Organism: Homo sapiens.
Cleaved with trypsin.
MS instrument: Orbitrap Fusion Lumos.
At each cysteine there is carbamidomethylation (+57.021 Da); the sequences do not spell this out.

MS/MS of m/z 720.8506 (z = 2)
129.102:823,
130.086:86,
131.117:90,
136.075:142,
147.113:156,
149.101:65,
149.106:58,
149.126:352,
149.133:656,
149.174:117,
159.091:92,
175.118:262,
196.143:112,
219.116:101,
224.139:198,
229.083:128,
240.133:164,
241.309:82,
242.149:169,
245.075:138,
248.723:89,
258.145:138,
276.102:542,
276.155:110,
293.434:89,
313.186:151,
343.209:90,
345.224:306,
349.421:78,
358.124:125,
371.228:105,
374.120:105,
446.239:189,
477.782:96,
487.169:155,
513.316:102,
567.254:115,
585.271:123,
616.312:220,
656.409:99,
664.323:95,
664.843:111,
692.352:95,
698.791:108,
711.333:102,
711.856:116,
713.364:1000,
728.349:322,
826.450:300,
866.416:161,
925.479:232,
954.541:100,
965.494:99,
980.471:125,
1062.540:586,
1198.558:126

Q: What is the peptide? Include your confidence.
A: [Acetyl]-ADEEKLPPGWEK
Confidence: 0.99

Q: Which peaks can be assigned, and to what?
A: y1-H2O = 129.102, y1-NH3 = 130.086, y1 = 147.113, Imm-W = 159.091, b2 = 229.083, y2-H2O = 258.145, y2 = 276.155, b3 = 358.124, internal EKL = 371.228, internal DEE = 374.120, y8 2+ = 477.782, b4 = 487.169, internal PPGWE = 567.254, y5 = 616.312, y11 2+ = 664.323, b6-NH3 = 711.333, prec-H2O 2+ = 711.856, y6 = 713.364, b6 = 728.349, y7 = 826.450, y8 = 954.541
Probable second peptide in the scan: SYKPVFWSPSSR (2+), giving y1 = 175.118, y4 = 446.239, y7 = 866.416, y8 = 965.494, y9 = 1062.540